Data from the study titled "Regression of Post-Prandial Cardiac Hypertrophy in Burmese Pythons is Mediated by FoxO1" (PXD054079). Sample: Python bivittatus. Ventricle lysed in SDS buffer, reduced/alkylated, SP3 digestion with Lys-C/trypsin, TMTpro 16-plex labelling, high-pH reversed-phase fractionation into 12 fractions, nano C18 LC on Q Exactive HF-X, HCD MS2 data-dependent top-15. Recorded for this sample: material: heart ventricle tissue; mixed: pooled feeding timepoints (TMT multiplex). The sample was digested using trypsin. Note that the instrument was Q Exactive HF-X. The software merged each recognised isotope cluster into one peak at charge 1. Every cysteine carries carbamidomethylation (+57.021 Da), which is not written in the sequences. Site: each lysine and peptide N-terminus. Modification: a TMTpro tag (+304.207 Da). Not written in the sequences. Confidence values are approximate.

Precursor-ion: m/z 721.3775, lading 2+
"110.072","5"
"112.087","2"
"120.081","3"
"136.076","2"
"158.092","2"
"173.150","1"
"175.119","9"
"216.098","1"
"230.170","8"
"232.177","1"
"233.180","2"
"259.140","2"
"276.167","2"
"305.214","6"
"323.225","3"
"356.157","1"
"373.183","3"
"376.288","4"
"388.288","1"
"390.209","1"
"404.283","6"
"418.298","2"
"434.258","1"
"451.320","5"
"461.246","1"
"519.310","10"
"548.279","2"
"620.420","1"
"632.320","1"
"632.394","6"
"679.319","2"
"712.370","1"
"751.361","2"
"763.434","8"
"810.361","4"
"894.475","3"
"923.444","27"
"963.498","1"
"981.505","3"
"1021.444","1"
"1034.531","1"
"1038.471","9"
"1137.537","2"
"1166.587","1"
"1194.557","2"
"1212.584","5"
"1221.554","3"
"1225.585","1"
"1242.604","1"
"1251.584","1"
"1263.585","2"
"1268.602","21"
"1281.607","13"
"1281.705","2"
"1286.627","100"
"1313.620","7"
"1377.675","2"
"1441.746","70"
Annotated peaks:
175.119  y1 +R
276.167  y2 +T
390.209  y3 +N
461.246  y4 +A
548.279  y5 +S
679.319  y6 +M
810.361  y7 +M
923.444  y8 +L
1038.471  y9 +D
404.283  b1 +V
519.310  b2 +D
632.394  b3 +L
763.434  b4 +M
894.475  b5 +M
981.505  b6 +S
1166.587  b8 +AN
158.092  y1-NH3
259.140  y2-NH3
373.183  y3-NH3
1021.444  y9-NH3
963.498  b6-H2O
1034.531  b7-H2O
376.288  a1
712.370  prec-H2O²⁺
1441.746  prec
112.087  Imm-R-NH3
305.214  cleaved tag
Match: VDLMMSANTR - 99%
Chemical formula: C53[13C]7H105N15[15N]2O19S2; Calculated monoisotopic mass: 1440.7390 Da; Bond coverage: 9 of 9; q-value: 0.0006; Protein: Hydroxysteroid dehydrogenase-like protein 2 (HSDL2, A0A9F2QBS9); Measured neutral mass: 1440.740 Da; Stretches of unproven order: none